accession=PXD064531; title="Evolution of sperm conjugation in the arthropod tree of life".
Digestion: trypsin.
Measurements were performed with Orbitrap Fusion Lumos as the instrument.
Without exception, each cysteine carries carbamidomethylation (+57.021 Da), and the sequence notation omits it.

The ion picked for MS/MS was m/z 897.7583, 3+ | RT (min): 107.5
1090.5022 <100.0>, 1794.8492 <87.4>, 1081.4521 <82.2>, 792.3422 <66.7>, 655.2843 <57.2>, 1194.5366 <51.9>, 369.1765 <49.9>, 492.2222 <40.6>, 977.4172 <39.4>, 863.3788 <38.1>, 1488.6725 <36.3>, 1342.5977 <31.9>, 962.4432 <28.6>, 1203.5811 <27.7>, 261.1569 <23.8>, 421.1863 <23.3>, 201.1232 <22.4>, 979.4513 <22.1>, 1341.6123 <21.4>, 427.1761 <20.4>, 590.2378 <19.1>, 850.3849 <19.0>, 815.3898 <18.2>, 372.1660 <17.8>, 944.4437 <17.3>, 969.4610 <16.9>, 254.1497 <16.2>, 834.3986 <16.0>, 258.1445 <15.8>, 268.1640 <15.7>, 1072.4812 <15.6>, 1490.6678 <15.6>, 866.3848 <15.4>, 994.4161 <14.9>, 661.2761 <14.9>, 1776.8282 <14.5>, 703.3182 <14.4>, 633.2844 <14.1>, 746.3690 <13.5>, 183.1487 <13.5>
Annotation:
mz,ion
183.1487,a2
201.1232,int(IS)
254.1497,int(PGV)
261.1569,y2
268.1640,b3
369.1765,int(PGVD)
372.1660,int(AHY)
421.1863,y3
427.1761,int(SMAH)
492.2222,y4
633.2844,int(PGVDYT)
655.2843,y5
746.3690,b7
792.3422,y6
815.3898,b8-18
863.3788,y7
962.4432,b9
994.4161,y8
1072.4812,b10-18
1081.4521,y9
1090.5022,b10
1194.5366,y10
1203.5811,b11
1341.6123,y11
1488.6725,y12
Peptide call: LPGVDYTSEQIFFISMAHYACNK
Confidence: confident
Molecular formula: C122H179N29O36S2
Monoisotopic mass: 2690.2509 Da
Mass error: +0.8 ppm
Intensity explained: 70%
Cleavages seen: 15 of 22
Residues the ladder does not order: L1-G3, V4-T7, S8-E9, N22-K23